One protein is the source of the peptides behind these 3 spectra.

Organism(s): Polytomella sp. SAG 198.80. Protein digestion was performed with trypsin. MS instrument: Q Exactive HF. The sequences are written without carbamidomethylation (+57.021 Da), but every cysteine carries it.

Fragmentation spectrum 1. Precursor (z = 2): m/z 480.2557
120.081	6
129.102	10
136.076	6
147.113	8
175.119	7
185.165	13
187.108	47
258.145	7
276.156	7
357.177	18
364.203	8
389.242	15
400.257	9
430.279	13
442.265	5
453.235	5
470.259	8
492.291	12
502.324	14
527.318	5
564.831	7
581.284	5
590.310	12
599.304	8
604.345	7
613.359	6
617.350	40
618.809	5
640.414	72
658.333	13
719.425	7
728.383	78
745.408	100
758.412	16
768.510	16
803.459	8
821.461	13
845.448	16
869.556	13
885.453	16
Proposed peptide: DVQDLLEK
Confidence in the match: 0.99
Annotation:
ion	m/z
y1-H2O	129.10
y1	147.11
a2	187.11
y2-H2O	258.15
y2	276.16
QDL internal	357.18
y6-H2O++	364.20
y3	389.24
QDLL internal	470.26
y4	502.32
y5	617.35
y6-NH3	728.38
y6	745.41

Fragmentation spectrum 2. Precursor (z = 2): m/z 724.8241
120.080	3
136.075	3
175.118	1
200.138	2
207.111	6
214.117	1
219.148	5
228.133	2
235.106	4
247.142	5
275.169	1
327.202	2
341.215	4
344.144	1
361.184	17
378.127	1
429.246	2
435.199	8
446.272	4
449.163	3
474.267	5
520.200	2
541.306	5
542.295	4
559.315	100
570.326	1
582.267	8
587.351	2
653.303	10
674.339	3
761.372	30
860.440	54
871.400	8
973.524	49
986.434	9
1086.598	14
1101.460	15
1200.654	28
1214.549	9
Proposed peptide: AYLDDFAAFCQK
Confidence in the match: 0.99
Annotation:
ion	m/z
immonium F	120.08
immonium Y	136.08
a2	207.11
b2	235.11
y2	275.17
y3	435.20
y4	582.27
y5	653.30
y7	871.40
y8	986.43
y9	1101.46
y10	1214.55

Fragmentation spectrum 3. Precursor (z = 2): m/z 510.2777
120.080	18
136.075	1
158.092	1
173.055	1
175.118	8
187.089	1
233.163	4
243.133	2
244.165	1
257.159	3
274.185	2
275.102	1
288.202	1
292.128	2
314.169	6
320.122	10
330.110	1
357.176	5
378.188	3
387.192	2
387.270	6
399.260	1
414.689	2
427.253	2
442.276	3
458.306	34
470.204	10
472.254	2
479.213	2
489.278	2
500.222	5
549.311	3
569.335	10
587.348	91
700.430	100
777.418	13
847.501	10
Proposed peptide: DGFLEAIVR
Confidence in the match: 0.99
Annotation:
ion	m/z
immonium F	120.08
y1-NH3	158.09
b2	173.06
y1	175.12
LE internal	243.13
y2-NH3	257.16
y2	274.19
a3	292.13
LEA internal	314.17
b3	320.12
y3	387.27
LEAI internal	427.25
y4	458.31
y5-H2O	569.34
y5	587.35
y6	700.43
y7	847.50

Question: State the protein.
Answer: V-type proton ATPase subunit (PPAR00522_LOCUS22465, A0A7S0VQI3, Polytomella parva).

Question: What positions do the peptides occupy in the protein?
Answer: DGFLEAIVR (20-28), DVQDLLEK (128-135), AYLDDFAAFCQK (195-206).

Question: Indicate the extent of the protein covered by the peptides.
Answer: Together they cover 29 out of 322 residues (9%).